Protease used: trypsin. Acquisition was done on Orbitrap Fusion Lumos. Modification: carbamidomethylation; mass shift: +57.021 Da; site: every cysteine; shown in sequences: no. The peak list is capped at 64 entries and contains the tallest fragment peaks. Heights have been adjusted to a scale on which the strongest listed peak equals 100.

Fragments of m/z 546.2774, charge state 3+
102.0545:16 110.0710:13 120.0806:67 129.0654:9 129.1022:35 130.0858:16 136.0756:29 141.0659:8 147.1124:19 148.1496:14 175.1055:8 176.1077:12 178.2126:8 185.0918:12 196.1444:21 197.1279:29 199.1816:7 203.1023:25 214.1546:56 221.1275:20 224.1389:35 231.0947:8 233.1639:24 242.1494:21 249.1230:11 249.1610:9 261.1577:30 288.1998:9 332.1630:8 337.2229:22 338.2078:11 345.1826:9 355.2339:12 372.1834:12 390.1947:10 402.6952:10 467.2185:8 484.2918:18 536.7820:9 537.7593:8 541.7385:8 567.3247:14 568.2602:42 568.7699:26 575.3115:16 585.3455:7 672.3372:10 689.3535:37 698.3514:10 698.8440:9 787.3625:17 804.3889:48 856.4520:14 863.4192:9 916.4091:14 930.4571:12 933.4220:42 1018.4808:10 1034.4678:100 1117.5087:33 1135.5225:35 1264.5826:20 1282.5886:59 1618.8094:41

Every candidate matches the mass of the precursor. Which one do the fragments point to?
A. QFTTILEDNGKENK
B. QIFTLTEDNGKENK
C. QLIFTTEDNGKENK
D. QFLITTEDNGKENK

C - QLIFTTEDNGKENK.

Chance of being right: 99%
Assigned peaks: 102.0545 = imm(E); 120.0806 = imm(F); 129.1022 = y1-H2O; 130.0858 = y1-NH3; 147.1124 = y1; 175.1055 = TT-CO internal; 185.0918 = TT-H2O internal; 203.1023 = TT internal; 214.1546 = a2; 221.1275 = FT-CO internal; 224.1389 = b2-H2O; 242.1494 = b2; 249.1230 = FT internal; 261.1577 = y2; 337.2229 = b3-H2O; 338.2078 = b3-NH3; 345.1826 = y6²⁺; 355.2339 = b3; 372.1834 = y3-H2O; 390.1947 = y3; 402.6952 = y7²⁺; 467.2185 = y8²⁺; 484.2918 = b4-H2O; 568.2602 = y10²⁺; 575.3115 = y5; 585.3455 = b5-H2O; 672.3372 = y6-NH3; 689.3535 = y6; 698.3514 = y12²⁺; 787.3625 = y7-NH3; 804.3889 = y7; 916.4091 = y8-NH3; 930.4571 = b8-H2O; 933.4220 = y8; 1034.4678 = y9; 1117.5087 = y10-H2O; 1135.5225 = y10; 1264.5826 = y11-H2O; 1282.5886 = y11